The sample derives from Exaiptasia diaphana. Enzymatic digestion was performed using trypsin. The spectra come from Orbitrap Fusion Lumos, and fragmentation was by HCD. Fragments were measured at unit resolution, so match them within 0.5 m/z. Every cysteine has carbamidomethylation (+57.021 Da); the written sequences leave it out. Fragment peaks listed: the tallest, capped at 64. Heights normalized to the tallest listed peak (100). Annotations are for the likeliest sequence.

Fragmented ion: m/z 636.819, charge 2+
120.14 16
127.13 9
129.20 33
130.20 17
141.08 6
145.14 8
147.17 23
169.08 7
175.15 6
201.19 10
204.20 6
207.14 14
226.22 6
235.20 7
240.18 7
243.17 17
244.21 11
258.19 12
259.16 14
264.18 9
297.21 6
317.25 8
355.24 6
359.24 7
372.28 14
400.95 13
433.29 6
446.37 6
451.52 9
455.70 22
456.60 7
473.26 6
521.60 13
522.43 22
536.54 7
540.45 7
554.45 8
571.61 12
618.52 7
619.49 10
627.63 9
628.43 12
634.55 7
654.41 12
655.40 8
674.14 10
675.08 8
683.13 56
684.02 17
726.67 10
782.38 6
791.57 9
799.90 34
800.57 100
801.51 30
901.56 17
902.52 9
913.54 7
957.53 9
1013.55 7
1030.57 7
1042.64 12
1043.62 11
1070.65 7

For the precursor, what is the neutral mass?
It is 1271.623 Da, since (m/z − 1.00728) × 2 gives that value.

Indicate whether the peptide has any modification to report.
The answer is yes: acetylation on the N-terminus.

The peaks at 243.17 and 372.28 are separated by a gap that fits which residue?
A residue mass of 129.04, that of glutamate (E), matches the observed gap of 129.11.

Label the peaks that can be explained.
{"800.57": "y7", "129.20": "y1-H2O", "801.51": "y7 M+1", "147.17": "y1", "243.17": "b2", "901.56": "y8", "372.28": "b3", "400.95": "y7++", "451.52": "y8++", "902.52": "y8 M+1", "317.25": "y3", "1030.57": "y9", "473.26": "b4", "446.37": "y4"}

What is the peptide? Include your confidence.
[+42.0106]-AEETPEKEGIK
Conf.: very high

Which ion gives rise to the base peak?
Ion y7 is the peak at m/z 800.57: the last 7 residues (PEKEGIK), charge 1+.

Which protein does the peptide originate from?
COMM domain-containing protein (A0A913Y364), residues 2 to 12.

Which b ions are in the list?
b2, b3 and b4.